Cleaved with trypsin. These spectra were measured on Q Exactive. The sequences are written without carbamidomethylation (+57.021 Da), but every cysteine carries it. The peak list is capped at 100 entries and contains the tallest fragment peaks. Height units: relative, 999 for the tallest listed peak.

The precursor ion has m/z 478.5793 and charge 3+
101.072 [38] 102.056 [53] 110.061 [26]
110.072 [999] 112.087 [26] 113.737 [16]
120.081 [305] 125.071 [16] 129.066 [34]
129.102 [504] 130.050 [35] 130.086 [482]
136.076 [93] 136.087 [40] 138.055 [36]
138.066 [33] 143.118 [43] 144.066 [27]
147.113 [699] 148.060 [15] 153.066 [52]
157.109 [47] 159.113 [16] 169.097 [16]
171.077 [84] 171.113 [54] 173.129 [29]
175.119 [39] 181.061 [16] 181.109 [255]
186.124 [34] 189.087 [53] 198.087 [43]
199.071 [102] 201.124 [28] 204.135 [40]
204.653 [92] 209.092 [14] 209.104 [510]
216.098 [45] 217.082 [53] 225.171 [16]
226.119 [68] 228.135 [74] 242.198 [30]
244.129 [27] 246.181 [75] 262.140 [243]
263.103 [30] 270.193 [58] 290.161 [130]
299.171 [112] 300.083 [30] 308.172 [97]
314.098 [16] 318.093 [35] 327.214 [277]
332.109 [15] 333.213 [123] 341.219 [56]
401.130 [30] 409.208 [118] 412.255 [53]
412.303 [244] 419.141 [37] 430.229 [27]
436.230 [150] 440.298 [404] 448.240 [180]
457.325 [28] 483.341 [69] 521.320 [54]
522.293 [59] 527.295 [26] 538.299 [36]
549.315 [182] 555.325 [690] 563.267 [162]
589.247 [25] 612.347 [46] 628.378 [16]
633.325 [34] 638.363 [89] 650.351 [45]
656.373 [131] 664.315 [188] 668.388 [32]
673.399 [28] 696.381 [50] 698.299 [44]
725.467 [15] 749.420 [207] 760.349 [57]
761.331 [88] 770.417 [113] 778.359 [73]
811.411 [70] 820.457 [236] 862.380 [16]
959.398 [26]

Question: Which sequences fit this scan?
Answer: RLGLDTNTDDSVK (very high)

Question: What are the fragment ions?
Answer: 112.09 = imm R-NH3, 129.10 = y1-H2O+, 130.09 = y1-NH3+, 147.11 = y1+, 242.20 = a2+, 246.18 = y2+, 270.19 = b2+, 300.08 = int DDS-H2O, 314.10 = int TDD-H2O, 318.09 = int DDS, 327.21 = b3+, 332.11 = int TDD, 333.21 = y3+, 412.30 = a4+, 419.14 = int TDDS, 430.23 = y4-H2O+, 440.30 = b4+, 448.24 = y4+, 538.30 = b5-NH3+, 555.33 = b5+, 563.27 = y5+, 628.38 = a6+, 638.36 = b6-H2O+, 656.37 = b6+, 664.32 = y6+, 760.35 = y7-H2O+, 761.33 = y7-NH3+, 770.42 = b7+, 778.36 = y7+, 862.38 = y8-NH3+
Further peaks fit a co-eluting peptide: HAVQLFDK, 2+, precursor 479.26. Ions: 209.10 = b2+, 262.14 = y2+, 308.17 = b3+, 409.21 = y3+, 436.23 = b4+, 522.29 = y4+, 549.32 = b5+, 650.35 = y5+, 696.38 = b6+, 749.42 = y6+, 811.41 = b7+, 820.46 = y7+